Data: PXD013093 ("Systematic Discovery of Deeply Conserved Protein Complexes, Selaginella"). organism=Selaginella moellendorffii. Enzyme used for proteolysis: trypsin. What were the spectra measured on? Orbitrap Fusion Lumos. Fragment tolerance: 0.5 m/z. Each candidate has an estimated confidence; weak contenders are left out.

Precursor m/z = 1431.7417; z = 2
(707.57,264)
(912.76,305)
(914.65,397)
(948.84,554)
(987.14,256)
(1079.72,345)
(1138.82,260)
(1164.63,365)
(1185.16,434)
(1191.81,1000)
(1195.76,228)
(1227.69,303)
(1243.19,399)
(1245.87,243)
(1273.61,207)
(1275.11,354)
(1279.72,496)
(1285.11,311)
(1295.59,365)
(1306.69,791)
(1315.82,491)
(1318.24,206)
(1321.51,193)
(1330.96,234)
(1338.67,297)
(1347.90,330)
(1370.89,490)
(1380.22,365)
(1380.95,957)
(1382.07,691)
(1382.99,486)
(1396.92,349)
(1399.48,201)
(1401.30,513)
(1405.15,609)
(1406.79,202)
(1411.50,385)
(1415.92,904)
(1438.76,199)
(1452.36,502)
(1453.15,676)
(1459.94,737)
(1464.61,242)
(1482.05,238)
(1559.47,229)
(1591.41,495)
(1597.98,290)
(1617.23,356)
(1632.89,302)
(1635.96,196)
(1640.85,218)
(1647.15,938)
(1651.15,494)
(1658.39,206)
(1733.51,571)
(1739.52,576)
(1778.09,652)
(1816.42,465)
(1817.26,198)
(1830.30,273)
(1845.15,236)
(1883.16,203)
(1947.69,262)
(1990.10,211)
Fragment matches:
1453.15 → y13
1816.42 → y16
1295.59 → y23^2+
1482.05 → b14
1597.98 → y14-H2O
1817.26 → y16 13C
Putative peptide: GSEIIYVVEGSLYAGFVTTQNQLFAR - low, 60%